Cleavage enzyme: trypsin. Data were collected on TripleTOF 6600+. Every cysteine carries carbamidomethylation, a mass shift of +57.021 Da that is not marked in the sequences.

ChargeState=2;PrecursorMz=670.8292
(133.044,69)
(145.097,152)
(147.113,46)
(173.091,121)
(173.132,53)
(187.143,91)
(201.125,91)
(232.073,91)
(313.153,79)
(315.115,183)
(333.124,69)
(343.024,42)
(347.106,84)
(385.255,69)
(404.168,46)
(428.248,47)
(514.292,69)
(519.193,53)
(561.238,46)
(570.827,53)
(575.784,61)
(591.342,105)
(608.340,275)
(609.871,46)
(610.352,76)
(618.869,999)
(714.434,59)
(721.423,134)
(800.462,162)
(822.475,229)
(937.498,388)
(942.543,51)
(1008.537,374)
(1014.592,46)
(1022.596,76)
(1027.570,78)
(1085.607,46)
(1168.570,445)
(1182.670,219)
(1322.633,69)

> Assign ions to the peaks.
y1 at 147.113; y5 at 608.340; y6 at 721.423; y7 at 822.475; y8 at 937.498; y9 at 1008.537; y10 at 1168.570; b2 at 173.091; b3 at 333.124; b4 at 404.168; b5 at 519.193; y4-NH3 at 428.248; y10-H2O++ at 575.784; b3-H2O at 315.115; a2 at 145.097; internal CA at 232.073; imm(C(cam)) at 133.044

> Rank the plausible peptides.
ATCADTIYNAIK (0.99)

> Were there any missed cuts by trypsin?
No, none.